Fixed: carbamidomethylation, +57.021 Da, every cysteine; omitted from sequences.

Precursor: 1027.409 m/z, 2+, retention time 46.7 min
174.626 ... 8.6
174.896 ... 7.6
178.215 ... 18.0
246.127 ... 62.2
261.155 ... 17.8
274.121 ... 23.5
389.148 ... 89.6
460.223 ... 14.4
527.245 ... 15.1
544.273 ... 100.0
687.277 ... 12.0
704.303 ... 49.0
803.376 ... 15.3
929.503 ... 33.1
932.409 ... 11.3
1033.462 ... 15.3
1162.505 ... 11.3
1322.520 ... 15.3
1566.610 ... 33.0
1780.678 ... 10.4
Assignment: CLDVDECETEVCPGENK, firm
Mods: only the fixed ones
Molecular formula: C80H128N22O35S3
Calculated monoisotopic mass: 2052.8075 Da
Explained intensity: 85%
Backbone bonds with an ion: 11 of 16
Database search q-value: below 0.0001
Fragment annotation:
y5: 544.27
b3: 389.15
a2: 246.13
y6: 704.30
y13: 1566.61
b2: 274.12
y2: 261.16
y11: 1322.52
y7: 803.38
y9: 1033.46
y5-NH3: 527.25
y6-NH3: 687.28
y10: 1162.51
y8: 932.41
y15: 1780.68

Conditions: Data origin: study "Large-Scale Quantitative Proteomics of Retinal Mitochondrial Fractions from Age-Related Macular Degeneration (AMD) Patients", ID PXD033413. Sample: Homo sapiens. The sample: material: retinal pigment epithelium, organelle-enriched fraction; clinical group: no AMD (Minnesota Grading System stage 1). Digestion was done with trypsin. Tandem mass spectra were obtained on Orbitrap Fusion Lumos.